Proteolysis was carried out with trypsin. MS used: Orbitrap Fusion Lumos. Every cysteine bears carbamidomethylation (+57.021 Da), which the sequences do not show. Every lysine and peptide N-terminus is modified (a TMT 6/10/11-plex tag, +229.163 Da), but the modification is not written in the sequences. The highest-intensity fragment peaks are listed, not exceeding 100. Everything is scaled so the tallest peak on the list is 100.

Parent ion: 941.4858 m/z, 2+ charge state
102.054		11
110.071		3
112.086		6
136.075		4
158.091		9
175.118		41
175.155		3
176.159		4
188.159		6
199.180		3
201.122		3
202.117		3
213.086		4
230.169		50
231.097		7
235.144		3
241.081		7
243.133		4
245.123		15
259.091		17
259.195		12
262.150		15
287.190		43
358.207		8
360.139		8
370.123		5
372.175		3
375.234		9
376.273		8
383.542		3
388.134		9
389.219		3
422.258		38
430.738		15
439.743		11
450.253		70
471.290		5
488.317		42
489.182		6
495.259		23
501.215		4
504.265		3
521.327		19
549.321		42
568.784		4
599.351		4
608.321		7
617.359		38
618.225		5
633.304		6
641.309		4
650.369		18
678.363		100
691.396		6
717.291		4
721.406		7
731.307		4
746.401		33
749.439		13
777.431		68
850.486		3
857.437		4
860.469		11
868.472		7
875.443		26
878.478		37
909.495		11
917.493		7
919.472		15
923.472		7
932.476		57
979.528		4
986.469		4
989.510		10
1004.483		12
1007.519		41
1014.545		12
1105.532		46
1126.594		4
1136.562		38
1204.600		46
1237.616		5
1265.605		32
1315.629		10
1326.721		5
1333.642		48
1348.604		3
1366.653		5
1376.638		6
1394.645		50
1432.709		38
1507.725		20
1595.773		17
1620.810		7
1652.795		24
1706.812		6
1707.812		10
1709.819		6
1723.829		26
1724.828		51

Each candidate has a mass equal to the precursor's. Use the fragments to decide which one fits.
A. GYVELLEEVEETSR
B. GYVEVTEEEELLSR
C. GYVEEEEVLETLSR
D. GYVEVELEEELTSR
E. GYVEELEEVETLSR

B = GYVEVTEEEELLSR.

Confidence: 99%
Interpreted peaks:
b4 678.36
b2 450.25
b5 777.43
parent-H2O 2+ 932.48
b10 1394.65
tag ion 230.17
y11 1333.64
y10 1204.60
y9 1105.53
b1 287.19
y4 488.32
b3 549.32
b7 1007.52
y1 175.12
y5 617.36
a2 422.26
b8 1136.56
y12 1432.71
b6 878.48
y6 746.40
b9 1265.61
y7 875.44
b11 1507.73
a3 521.33
a4 650.37
internal EE 259.09
y13 1595.77
y2 262.15
y2-NH3 245.12
a5 749.44
y8 1004.48
a1 259.20
b6-H2O 860.47
E immonium 102.05
y11-H2O 1315.63
b7-H2O 989.51
y3 375.23
y1-NH3 158.09
internal EEE 388.13
internal TEE 360.14
y3-NH3 358.21
b12 1620.81
internal EE-H2O 241.08
internal TE 231.10
b10-H2O 1376.64
R-NH3 immonium 112.09
internal TEEE 489.18
internal EEE-H2O 370.12
a10 1366.65
y4-NH3 471.29
a9 1237.62
a7 979.53
y5-H2O 599.35
internal TE-H2O 213.09
internal EL 243.13
y8-H2O 986.47
internal EEEL 501.22
Y immonium 136.08
y7-H2O 857.44
a6 850.49
internal VT 201.12
internal EEL 372.18